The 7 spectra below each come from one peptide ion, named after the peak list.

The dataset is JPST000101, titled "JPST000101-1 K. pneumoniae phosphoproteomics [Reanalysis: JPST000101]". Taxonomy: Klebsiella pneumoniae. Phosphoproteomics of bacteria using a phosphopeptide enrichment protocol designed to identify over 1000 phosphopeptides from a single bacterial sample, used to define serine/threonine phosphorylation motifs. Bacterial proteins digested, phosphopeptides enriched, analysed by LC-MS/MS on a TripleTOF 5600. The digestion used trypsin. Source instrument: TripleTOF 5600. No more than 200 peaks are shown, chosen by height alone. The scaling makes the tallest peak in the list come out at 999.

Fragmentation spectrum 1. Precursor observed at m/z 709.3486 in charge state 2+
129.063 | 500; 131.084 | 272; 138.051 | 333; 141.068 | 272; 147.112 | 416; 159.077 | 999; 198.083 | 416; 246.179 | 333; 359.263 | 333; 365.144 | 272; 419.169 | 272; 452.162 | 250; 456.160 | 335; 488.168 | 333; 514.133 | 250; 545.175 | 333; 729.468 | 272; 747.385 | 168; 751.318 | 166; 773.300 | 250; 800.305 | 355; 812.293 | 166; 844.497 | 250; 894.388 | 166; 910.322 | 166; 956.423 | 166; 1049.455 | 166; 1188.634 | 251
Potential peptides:
  TGAGDGDDEQIIVK (probable, 90%)
Matched peaks: y1 (147.112), y2 (246.179), y3 (359.263), b2 (159.077), b2-H2O (141.068)

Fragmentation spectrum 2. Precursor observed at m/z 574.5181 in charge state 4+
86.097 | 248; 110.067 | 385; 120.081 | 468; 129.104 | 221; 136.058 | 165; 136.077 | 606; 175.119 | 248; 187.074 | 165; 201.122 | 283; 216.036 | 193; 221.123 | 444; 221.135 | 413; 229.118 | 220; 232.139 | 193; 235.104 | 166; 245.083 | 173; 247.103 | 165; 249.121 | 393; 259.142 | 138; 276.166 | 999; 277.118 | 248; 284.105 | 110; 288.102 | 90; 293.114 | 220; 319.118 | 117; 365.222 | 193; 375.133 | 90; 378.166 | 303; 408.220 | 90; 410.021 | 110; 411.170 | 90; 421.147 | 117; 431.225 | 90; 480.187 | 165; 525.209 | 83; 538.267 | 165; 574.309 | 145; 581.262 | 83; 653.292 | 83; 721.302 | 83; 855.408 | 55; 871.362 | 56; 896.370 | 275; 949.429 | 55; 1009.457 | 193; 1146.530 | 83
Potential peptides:
  TFEVLATNGDTHLGGEDFDTR (probable, 90%)
Matched peaks: y1 (175.119), y2 (276.166), y4 (538.267), y5 (653.292), y8 (896.370), y9 (1009.457), y10 (1146.530), b2 (249.121), b3 (378.166), y2-NH3 (259.142), y7-H2O++ (411.170), imm. L/I (86.097), imm. F (120.081)

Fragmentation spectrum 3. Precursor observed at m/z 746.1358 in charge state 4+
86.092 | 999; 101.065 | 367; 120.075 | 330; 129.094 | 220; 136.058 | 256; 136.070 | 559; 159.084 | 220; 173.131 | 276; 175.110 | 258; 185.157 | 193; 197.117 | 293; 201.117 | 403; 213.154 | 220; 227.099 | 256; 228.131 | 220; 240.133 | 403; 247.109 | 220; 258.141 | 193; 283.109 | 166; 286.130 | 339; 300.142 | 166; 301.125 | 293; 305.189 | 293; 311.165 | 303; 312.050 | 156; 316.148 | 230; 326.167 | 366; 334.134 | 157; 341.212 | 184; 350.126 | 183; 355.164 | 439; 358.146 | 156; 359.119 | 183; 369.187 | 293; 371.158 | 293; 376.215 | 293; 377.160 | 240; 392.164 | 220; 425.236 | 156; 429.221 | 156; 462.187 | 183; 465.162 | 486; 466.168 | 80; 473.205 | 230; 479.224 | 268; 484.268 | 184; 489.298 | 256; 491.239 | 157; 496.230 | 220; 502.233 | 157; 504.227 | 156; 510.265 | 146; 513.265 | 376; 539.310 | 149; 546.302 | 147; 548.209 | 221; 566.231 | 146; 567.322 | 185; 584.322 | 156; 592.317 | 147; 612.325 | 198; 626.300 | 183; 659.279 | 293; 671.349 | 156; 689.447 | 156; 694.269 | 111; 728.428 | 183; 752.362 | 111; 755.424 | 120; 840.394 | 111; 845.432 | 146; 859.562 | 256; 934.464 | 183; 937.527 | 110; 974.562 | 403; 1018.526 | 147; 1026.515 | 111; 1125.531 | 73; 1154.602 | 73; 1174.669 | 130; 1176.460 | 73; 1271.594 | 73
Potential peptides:
  IVQGDVPEVM[+15.9949]ADC[+57.0215]TIYSLDIGSLLAGTK (probable, 90%)
Matched peaks: y4 (376.215), y5 (489.298), y10 (974.562), y12 (1174.669), b2 (213.154), b3 (341.212), b5 (513.265), b6 (612.325), y8-H2O (728.428), b5-NH3 (496.230)

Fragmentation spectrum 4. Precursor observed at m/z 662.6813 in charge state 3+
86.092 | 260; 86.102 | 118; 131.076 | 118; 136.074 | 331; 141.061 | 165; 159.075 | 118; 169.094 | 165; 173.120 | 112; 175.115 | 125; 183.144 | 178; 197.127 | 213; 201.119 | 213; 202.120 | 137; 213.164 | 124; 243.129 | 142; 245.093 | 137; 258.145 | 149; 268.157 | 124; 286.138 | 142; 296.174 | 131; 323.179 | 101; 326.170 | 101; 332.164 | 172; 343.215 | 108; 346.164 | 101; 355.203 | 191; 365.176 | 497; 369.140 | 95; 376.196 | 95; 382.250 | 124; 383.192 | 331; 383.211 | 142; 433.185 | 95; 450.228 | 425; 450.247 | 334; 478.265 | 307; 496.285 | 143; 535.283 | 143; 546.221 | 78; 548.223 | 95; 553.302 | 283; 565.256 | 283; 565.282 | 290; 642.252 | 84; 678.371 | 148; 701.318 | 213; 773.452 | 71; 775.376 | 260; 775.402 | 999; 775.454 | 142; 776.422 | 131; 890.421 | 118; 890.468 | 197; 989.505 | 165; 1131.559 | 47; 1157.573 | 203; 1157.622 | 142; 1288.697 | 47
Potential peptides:
  [-17.0265]-QIASLGIYPAVDPLDSTSR (secure, 99%)
Matched peaks: y4 (450.228), y5 (565.256), y7 (775.402), y8 (890.421), y9 (989.505), y11 (1157.573), b4 (383.192), b5 (496.285), b6 (553.302), y5-NH3 (548.223), b4-H2O (365.176), b5-H2O (478.265), b6-H2O (535.283), a2 (197.127), int. AS (159.075), int. SLG (258.145), int. AVD (286.138), int. DPL (326.170), imm. Y (136.074)

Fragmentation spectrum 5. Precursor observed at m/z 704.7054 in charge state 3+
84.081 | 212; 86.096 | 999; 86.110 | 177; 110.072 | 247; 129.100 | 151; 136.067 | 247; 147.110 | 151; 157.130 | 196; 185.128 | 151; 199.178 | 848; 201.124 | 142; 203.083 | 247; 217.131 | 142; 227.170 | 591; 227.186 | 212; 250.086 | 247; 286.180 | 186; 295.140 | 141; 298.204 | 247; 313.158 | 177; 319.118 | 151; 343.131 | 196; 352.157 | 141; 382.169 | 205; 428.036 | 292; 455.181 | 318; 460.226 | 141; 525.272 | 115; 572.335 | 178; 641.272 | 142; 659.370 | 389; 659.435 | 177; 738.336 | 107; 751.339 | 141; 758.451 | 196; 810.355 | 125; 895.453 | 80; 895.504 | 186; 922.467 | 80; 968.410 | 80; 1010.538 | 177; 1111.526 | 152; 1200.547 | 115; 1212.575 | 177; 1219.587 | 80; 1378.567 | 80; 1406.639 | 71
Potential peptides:
  ILAMLGDSVTTDHVSPAGSIK (probable, 90%)
Matched peaks: y1 (147.110), y6 (572.335), y7 (659.370), y8 (758.451), y9 (895.504), y10 (1010.538), a2 (199.178), imm. K-NH3 (84.081), imm. L/I (86.096), imm. H (110.072)

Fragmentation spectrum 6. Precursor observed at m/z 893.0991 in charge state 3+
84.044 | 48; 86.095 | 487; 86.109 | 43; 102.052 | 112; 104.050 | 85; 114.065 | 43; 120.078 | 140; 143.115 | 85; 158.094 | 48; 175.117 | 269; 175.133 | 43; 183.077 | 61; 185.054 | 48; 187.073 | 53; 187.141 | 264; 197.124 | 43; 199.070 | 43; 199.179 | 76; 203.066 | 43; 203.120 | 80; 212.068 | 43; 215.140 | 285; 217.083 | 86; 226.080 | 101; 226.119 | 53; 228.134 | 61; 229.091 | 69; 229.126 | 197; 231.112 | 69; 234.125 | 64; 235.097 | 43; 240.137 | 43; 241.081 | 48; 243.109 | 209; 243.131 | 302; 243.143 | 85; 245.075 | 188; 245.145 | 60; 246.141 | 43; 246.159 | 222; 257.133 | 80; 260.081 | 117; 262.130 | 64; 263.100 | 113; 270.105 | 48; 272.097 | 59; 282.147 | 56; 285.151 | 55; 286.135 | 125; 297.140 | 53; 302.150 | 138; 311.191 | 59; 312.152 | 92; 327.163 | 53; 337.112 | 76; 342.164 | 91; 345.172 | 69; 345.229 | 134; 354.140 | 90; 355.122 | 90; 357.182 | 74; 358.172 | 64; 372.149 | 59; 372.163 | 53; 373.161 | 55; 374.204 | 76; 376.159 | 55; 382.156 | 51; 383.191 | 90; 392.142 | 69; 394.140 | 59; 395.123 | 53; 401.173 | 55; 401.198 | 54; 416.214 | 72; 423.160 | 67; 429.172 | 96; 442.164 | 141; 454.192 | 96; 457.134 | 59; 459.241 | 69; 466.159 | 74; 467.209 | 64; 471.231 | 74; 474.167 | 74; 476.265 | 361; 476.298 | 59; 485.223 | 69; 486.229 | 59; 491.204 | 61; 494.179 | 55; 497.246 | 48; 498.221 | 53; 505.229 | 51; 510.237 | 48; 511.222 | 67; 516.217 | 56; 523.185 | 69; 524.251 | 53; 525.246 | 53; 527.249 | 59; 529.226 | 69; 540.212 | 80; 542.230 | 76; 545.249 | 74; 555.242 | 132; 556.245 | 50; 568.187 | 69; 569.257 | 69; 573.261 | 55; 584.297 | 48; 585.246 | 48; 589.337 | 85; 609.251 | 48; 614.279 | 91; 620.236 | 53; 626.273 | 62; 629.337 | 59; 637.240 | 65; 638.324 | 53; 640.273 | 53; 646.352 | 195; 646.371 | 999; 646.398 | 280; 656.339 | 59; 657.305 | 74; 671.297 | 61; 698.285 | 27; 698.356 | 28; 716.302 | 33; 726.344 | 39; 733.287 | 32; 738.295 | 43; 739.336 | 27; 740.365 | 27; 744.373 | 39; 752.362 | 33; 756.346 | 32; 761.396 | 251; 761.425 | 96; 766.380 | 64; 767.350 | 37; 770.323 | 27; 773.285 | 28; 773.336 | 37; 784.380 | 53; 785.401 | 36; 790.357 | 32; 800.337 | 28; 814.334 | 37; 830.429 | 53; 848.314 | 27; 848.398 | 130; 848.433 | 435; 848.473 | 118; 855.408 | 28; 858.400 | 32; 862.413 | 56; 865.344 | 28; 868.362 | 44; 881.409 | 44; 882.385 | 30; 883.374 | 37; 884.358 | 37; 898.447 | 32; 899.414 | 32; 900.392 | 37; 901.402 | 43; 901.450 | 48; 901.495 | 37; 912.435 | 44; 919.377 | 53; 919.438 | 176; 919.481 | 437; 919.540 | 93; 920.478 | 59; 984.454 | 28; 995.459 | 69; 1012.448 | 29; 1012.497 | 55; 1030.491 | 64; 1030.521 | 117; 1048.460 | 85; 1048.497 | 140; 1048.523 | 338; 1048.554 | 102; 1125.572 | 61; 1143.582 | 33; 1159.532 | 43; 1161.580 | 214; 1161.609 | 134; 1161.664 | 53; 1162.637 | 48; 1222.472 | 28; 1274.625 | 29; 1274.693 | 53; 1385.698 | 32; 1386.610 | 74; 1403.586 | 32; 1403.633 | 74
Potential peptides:
  IENQEGLNNFDEILEASDGIMVAR (secure, 99%)
Matched peaks: y1 (175.117), y2 (246.159), y3 (345.229), y4 (476.265), y6 (646.371), y7 (761.396), y8 (848.433), y9 (919.481), y10 (1048.497), y11 (1161.580), y12 (1274.693), y23+++ (855.408), b2 (243.131), b3 (357.182), b5 (614.279), b6 (671.297), b7 (784.380), b10 (1159.532), b12 (1403.633), y1-NH3 (158.094), y2-NH3 (229.126), y4-NH3 (459.241), y6-NH3 (629.337), y7-NH3 (744.373), y8-H2O (830.429), y8-NH3++ (416.214), y9-H2O (901.450), y10-H2O (1030.491), y11-H2O (1143.582), y13-H2O (1385.698), b7-H2O (766.380), b7-NH3 (767.350), b8-NH3 (881.409), b9-NH3 (995.459), a2 (215.140), int. SD-H2O (185.054), int. EG (187.073), int. SD (203.066), int. DE-CO (217.083), int. LN (228.134), int. NN (229.091), int. NQ (243.109), int. DE (245.075), int. FD (263.100), int. ENQ-H2O (354.140), int. ENQ (372.149), int. NNF (376.159), int. FDE (392.142), int. NQEG (429.172), int. FDEI (505.229), imm. E-H2O (84.044), imm. L/I (86.095), imm. M (104.050), imm. F (120.078), y9 13C (920.478)

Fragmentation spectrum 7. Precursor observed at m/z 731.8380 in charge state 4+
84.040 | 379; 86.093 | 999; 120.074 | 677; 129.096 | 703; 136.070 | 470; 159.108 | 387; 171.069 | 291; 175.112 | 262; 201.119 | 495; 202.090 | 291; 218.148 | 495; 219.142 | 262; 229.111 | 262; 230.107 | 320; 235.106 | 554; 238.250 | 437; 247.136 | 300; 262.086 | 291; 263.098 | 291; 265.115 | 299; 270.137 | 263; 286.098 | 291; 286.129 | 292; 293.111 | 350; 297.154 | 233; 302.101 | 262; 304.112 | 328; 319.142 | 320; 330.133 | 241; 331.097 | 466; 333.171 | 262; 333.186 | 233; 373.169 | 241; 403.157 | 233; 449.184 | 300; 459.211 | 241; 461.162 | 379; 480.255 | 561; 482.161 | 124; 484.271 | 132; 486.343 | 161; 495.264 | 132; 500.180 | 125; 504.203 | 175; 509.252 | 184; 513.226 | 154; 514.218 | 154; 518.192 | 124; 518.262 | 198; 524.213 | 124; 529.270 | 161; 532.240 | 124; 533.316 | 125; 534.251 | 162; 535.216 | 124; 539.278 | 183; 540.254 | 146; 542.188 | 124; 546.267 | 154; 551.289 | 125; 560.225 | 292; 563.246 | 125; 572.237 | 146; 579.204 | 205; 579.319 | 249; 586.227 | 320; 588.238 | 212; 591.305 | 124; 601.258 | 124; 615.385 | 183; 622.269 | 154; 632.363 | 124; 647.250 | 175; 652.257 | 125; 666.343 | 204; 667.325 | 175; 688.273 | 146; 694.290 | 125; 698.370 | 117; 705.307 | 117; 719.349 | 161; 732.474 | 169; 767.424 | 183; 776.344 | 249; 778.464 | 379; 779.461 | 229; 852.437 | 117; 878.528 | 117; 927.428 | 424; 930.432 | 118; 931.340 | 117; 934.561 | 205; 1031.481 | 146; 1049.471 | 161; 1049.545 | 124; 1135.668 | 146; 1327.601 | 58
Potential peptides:
  GVLGYTEDDVVSTDFNGEVC[+57.0215]TSVFDAK (probable, 90%)
Matched peaks: y2 (218.148), y3 (333.171), y4 (480.255), y5 (579.319), y6 (666.343), y8 (927.428), b6 (591.305), b10 (1049.471), y2-NH3 (201.119), b10-H2O (1031.481)